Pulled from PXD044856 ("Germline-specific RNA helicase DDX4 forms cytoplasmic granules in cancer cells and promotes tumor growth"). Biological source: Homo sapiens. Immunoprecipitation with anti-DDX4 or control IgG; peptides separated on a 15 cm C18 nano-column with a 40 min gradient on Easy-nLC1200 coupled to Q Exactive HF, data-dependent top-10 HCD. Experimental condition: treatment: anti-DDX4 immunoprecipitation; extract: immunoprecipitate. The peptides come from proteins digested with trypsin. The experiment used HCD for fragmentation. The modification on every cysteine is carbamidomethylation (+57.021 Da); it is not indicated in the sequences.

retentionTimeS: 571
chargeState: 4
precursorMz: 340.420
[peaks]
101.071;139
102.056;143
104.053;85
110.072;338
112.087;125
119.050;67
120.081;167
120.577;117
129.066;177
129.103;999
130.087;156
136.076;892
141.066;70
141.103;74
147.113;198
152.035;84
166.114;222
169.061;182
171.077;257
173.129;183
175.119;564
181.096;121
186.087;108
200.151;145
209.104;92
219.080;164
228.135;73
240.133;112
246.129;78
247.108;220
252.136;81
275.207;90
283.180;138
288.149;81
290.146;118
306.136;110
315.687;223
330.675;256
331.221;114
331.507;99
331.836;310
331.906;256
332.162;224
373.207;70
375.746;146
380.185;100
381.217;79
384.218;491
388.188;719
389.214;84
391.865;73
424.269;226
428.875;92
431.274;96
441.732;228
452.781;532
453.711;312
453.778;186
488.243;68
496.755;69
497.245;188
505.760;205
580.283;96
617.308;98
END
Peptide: GQYQDHAIDRR
Chance of being right: 0.99
Modified residues: none; Chemical formula: C56H87N21O19; Backbone bonds with an ion: 7 of 10; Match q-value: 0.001; Measured neutral mass: 1357.651 Da
Peak identities: 136.08 is imm Y, 175.12 is y1+, 384.22 is y6++, 110.07 is imm H, 441.73 is y7++, 315.69 is y5++, 166.11 is y2++, 505.76 is y8++, 497.25 is y8-NH3++, 169.06 is b2-NH3+, 101.07 is imm Q, 112.09 is imm R-NH3, 331.22 is y2+, 186.09 is b2+, 391.87 is y9+++, 496.76 is y8-H2O++